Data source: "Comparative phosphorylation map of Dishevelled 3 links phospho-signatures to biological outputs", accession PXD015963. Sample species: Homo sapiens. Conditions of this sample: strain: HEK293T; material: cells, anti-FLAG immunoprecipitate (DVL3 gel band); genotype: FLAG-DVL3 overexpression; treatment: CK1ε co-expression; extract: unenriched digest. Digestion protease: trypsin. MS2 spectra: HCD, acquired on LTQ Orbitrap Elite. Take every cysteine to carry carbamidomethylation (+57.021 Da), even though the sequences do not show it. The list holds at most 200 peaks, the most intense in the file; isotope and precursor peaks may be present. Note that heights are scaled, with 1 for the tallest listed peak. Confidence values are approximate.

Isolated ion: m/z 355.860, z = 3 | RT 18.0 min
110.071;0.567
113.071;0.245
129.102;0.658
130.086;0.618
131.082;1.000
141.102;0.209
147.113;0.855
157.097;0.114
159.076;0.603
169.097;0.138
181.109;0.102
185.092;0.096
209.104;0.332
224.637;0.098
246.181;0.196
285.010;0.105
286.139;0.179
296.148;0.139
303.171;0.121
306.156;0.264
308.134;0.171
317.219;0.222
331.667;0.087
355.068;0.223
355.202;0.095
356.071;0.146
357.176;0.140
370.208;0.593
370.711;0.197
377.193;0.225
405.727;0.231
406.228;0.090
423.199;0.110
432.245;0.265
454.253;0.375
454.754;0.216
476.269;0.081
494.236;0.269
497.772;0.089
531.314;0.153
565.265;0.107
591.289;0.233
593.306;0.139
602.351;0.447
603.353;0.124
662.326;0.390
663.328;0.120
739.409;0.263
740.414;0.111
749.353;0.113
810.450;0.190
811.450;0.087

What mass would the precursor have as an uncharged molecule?
M = (m/z − 1.00728) × 3 = 1064.558 Da.

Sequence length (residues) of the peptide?
Residue count: 11.

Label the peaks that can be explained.
110.071 (immonium H); 129.102 (y(1)-H2O); 130.086 (y(1)-NH3); 131.082 (a(2)); 141.102 (int(PA-CO)); 147.113 (y(1)); 157.097 (int(SP-CO)); 159.076 (b(2)); 169.097 (int(PA)); 181.109 (int(AH-CO)); 185.092 (int(SP)); 209.104 (int(AH)); 246.181 (y(2)); 286.139 (int(AVD)); 303.171 (y(9)+++); 306.156 (int(PAH)); 317.219 (y(3)); 357.176 (int(AVDA)); 370.208 (y(7)++); 370.711 (y(7)++ M+1); 377.193 (int(PAHA)); 405.727 (y(8)++); 406.228 (y(8)++ M+1); 423.199 (int(HAVD)); 432.245 (y(4)); 454.253 (y(9)++); 454.754 (y(9)++ M+1); 497.772 (y(10)++); 531.314 (y(5)); 591.289 (int(PAHAVD)); 602.351 (y(6)); 603.353 (y(6) M+1); 739.409 (y(7)); 740.414 (y(7) M+1); 749.353 (b(8)); 810.450 (y(8)); 811.450 (y(8) M+1)

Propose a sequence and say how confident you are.
ASPAHAVDAVK
Conf.: 0.99
Lower-ranked matches: nothing close